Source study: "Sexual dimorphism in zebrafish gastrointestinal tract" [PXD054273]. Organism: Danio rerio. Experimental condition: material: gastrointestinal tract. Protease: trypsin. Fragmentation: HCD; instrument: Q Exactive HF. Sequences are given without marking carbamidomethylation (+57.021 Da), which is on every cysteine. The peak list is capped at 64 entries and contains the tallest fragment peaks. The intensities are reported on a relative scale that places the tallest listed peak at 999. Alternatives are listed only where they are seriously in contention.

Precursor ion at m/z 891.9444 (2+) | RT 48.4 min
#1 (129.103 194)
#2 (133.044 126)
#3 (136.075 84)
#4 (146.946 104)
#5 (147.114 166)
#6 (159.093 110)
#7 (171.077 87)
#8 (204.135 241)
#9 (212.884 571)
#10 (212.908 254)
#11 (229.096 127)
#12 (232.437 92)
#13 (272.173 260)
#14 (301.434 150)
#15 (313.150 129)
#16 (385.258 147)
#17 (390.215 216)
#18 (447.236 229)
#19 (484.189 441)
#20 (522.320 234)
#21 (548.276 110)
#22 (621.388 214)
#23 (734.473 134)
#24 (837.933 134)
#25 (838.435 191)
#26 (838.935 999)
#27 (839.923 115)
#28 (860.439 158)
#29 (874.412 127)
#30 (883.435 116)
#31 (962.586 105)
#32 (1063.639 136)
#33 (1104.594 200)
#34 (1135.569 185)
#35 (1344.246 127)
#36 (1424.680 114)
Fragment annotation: 272.173 is y2; 385.258 is y3; 522.320 is y4; 621.388 is y5; 734.473 is y6; 962.586 is y8; 1063.639 is y9; 229.096 is b2; 883.435 is parent-NH3^2+
Peptide call: NNM[Oxidation]DTQTDIIVHLPR, 99%
Mods: oxidation on M3 | Molecular formula: C74H123N23O26S | Calculated mass: 1781.8730 Da | Mass error: +0.7 ppm | Backbone bonds with an ion: 8 of 14 | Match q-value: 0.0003 | Protein: Leukocyte elastase inhibitor isoform X1 (serpinb1, A0AC58I2K6) | Location: 262-276 | Species: Danio rerio | Observed mass: 1781.874 Da | Residues the ladder does not order: M3-Q6, D8-I9, P14-R15